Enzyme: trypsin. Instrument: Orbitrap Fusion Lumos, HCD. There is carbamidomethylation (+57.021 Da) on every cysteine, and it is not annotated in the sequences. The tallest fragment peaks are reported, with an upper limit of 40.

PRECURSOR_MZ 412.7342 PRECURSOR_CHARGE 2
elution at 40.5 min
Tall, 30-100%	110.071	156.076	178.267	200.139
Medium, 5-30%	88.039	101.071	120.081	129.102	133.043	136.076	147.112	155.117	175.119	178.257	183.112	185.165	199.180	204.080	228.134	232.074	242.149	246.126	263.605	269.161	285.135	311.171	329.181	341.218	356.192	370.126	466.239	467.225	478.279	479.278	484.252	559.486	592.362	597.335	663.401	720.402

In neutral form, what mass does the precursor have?
Computed: 823.454 Da. Method: (m/z − 1.00728) × 2.

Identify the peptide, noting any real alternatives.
{"NLLQSIH": "99%"}

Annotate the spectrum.
101.071 Q immonium, 110.071 H immonium, 156.076 y1, 200.139 a2, 228.134 b2, 242.149 internal LQ, 269.161 y2, 311.171 internal LQS-H2O, 329.181 internal LQS, 341.218 b3, 356.192 y3, 466.239 y4-H2O, 467.225 y4-NH3, 484.252 y4, 597.335 y5

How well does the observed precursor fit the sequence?
The calculated m/z is 412.7349, so the error is -1.6 ppm.

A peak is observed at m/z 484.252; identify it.
Ion y4 is the peak at m/z 484.252: the last 4 residues (QSIH), charge 1+.

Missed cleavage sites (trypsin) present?
It has none.

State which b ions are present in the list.
b2 and b3.